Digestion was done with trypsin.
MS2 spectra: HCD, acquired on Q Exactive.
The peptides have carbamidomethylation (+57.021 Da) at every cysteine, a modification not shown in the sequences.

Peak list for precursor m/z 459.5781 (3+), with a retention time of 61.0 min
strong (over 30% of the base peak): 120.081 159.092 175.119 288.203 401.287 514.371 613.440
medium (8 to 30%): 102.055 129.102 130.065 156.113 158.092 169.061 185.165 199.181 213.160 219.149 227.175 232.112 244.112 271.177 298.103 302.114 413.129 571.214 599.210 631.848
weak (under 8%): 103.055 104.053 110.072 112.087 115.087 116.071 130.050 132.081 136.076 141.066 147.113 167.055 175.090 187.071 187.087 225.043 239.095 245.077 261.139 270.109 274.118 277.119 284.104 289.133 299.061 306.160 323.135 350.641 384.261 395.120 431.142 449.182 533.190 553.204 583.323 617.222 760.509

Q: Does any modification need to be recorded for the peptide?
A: No, there is none to report.

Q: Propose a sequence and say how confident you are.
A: EGEDWFVLILR
Probability correct: 99%

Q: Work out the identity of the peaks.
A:
514.371 y4
120.081 immonium F
175.119 y1
401.287 y3
159.092 immonium W
613.440 y5
288.203 y2
199.181 internal LI-28
271.177 y2-17
227.175 internal LI
169.061 b2-18
185.165 internal VL-28
413.129 b4-18
298.103 b3-18
102.055 a1
599.210 b5-18
302.114 internal DW
213.160 internal VL
158.092 y1-17
274.118 internal DW-28
187.071 b2
245.077 internal ED
384.261 y3-17
760.509 y6
112.087 immonium R-17
449.182 internal DWF
431.142 b4
617.222 b5

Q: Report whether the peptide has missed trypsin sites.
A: No, none.

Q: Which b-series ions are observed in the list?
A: b2, b4 and b5.